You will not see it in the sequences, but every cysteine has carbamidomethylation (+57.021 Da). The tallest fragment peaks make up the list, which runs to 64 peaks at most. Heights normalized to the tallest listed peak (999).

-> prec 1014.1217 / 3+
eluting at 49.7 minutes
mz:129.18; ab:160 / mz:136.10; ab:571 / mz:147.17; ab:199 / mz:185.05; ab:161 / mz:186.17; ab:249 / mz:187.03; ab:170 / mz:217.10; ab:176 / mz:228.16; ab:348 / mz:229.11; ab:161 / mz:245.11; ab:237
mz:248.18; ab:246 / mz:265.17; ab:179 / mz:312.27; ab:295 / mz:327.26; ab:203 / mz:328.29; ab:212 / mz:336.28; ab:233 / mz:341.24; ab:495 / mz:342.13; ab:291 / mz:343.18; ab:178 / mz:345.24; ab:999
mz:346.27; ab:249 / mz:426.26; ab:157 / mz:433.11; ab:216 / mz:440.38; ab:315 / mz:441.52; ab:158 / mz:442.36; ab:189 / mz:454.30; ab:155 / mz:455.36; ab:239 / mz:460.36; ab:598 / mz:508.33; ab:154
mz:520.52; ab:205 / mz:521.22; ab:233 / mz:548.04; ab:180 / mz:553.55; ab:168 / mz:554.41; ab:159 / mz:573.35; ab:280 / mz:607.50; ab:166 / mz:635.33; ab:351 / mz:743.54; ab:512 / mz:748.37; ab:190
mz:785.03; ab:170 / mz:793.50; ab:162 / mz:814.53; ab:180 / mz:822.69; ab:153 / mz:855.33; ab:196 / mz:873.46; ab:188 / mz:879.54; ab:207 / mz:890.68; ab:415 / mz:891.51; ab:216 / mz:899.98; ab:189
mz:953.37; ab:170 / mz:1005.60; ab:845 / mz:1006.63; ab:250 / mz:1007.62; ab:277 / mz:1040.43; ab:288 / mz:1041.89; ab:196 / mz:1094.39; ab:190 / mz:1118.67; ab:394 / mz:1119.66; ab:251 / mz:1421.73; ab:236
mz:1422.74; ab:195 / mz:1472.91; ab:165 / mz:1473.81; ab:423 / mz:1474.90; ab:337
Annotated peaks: 345.24 y3, 1005.60 y9, 460.36 y4, 136.10 imm Y, 743.54 y7, 341.24 b4-NH3, 890.68 y8, 1118.67 y10, 635.33 b6, 1040.43 b10, 573.35 y5, 1119.66 y10 M+1, 1006.63 y9 M+1, 248.18 y2, 1421.73 y13, 891.51 y8 M+1, 328.29 y3-NH3, 327.26 y3-H2O, 147.17 y1, 855.33 b8, 1422.74 y13 M+1, 442.36 y4-H2O, 129.18 y1-H2O, 454.30 b5-H2O
Top candidate: DGKGNYGYNAATDEYGDMIDFGILDPTK
Est. probability: 0.99
Modified residues: none | Monoisotopic mass: 3039.3444 Da | Mass error: -0.4 ppm | Matched intensity: 50% | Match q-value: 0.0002 | Protein: Chaperonin GroEL (groEL, P25750) | Residues whose order the peaks leave open: D1-Y6, G7-Y8, N9-A10, A11-Y15, G16-M18, G22-I23

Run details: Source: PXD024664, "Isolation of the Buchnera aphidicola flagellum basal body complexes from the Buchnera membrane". Sample species: Buchnera aphidicola str. APS (Acyrthosiphon pisum). Tests a procedure to isolate flagellum basal body complexes from the membrane of the aphid endosymbiont Buchnera aphidicola. Samples were taken at five successive purification steps (lysate, pH 10, first spin, third spin, final pellet) and analysed by proteomics to follow the enrichment of flagellum-related proteins. Protein cleavage by trypsin. Acquired on Orbitrap Fusion. Expect fragment mass errors of up to 0.5 m/z.